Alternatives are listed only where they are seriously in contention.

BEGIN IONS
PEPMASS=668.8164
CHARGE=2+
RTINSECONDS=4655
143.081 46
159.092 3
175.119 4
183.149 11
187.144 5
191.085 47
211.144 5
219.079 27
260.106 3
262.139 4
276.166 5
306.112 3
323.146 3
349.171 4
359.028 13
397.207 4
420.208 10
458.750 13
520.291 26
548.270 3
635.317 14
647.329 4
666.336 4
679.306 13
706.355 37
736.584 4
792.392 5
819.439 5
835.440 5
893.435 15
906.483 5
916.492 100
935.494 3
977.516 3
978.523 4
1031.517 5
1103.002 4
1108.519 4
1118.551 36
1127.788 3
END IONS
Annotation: y1 +R (175.12); y2 +T (276.17); y4 +ML (520.29); y5 +D (635.32); y6 +A (706.36); y7 +I (819.44); y8 +P (916.49); y8 2+ (458.75); y9 +D (1031.52); y10 +S (1118.55); b2 +SM (219.08); b3 +S (306.11); a2 (191.09); internal-PI-CO (183.15); internal-PI (211.14); internal-DPIA (397.21)
Possible identities:
  SMSDPIADMLTR: 99%
Modified residues: none
Intensity explained: 67%
Organism: Candidatus Thiodictyon
Neutral mass: 1335.618 Da
Probable second peptide in the scan: NAHGLTALGAAMTLMQASDK/3 at m/z 667.67, with y2 (262.14); b3 (323.15); y3 (349.17); y4 (420.21); y5 (548.27); y6 (679.31); y7 (792.39); b9 (835.44); y8 (893.44); b10 (906.48); b11 (977.52)

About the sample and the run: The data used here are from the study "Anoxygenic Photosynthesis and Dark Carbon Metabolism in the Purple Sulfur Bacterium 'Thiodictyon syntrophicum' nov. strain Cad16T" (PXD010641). Organism: Candidatus Thiodictyon syntrophicum str. Cad16. The sample: strain: Cad16T; genome: GCA_002813775.1; material: cells from in situ dialysis bag culture; medium: autotrophic Pfennig's medium II; setting: Lake Cadagno chemocline, in situ. Digestion was done with trypsin. Spectra were recorded on Q Exactive using HCD fragmentation.